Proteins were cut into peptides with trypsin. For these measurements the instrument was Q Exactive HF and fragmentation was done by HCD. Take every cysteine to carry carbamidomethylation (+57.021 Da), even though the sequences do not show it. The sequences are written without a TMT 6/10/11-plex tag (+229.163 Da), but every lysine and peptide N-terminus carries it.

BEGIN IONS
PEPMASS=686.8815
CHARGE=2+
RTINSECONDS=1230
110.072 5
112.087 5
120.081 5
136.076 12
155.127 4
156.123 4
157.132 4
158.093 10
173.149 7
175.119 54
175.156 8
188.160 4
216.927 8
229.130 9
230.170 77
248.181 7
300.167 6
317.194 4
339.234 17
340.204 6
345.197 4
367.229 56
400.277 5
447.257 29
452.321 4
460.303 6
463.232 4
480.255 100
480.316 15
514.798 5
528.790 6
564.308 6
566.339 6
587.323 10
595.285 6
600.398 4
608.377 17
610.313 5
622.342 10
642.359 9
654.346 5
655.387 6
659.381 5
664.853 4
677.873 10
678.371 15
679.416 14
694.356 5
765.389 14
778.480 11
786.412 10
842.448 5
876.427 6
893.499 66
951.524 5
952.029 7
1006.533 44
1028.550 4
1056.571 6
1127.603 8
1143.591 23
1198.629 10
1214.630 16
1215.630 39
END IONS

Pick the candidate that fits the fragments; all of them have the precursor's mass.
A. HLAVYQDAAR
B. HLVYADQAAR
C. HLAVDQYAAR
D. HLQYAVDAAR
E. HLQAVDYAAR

Best fit: E
Match counts for b and y ions: 10 for A, 10 for B, 13 for C, 12 for D and 19 for E.

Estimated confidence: firm, 99%
Peaks accounted for:
480.255	y4
230.170	intact tag
893.499	b6
367.229	b1
175.119	y1
1006.533	y9
447.257	b6++
608.377	b3
339.234	a1
678.371	prec-NH3++
480.316	b2
679.416	b4
765.389	y7
136.076	immonium Y
778.480	b5
1198.629	b9
677.873	prec-H2O++
158.093	y1-NH3
229.130	y2-NH3
1127.603	b8
876.427	y8-NH3
528.790	b7++
1056.571	b7
595.285	y5
300.167	y3-NH3
564.308	b8++
694.356	y6
112.087	immonium R-NH3
110.072	immonium H
452.321	a2
463.232	y4-NH3
317.194	y3